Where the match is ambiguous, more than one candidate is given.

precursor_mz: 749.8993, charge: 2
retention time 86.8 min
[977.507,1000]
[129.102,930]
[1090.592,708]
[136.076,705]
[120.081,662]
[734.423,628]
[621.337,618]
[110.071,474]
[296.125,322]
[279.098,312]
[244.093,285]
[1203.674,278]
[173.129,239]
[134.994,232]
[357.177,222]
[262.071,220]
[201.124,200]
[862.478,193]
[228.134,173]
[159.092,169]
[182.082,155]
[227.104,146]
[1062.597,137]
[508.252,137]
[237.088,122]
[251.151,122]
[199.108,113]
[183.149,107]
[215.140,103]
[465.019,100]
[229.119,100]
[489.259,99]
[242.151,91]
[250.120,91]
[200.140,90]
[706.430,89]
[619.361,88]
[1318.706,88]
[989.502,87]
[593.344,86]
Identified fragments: 182.082 = y1; 296.125 = y2; 251.151 = b2; 508.252 = b5; 621.337 = b6; 734.423 = b7; 862.478 = b8; 977.507 = b9; 489.259 = b9++; 1090.592 = b10; 1203.674 = b11; 279.098 = y2-NH3; 593.344 = a6; 706.430 = a7; 1062.597 = a10; 200.140 = internal IN-CO; 201.124 = internal DL-CO; 228.134 = internal IN; 229.119 = internal DL; 242.151 = internal IQ; 244.093 = internal QD; 357.177 = internal IQD; 110.071 = imm(H); 136.076 = imm(Y)
Best hit: HLGEALIQDLINY (high)
Molecular formula: C68H107N17O21 | Calculated monoisotopic mass: 1497.7827 Da | Precursor mass error: +0.9 ppm | Explained intensity: 67% | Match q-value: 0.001 | Protein match: Phosphomannomutase 2 (PMM2, O15305) | Residues: 90-102 | Taxon: Homo sapiens | Observed mass: 1497.784 Da | Residues the ladder does not order: H1-L2, G3-A5

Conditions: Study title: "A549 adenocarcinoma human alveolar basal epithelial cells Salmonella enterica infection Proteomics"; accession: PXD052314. Organisms in this study: Escherichia coli and Homo sapiens. Conditions of this sample: strain: A549; material: cells. Enzyme field: none; sample not digested. Acquisition details: instrument Orbitrap Exploris 480, fragmentation HCD.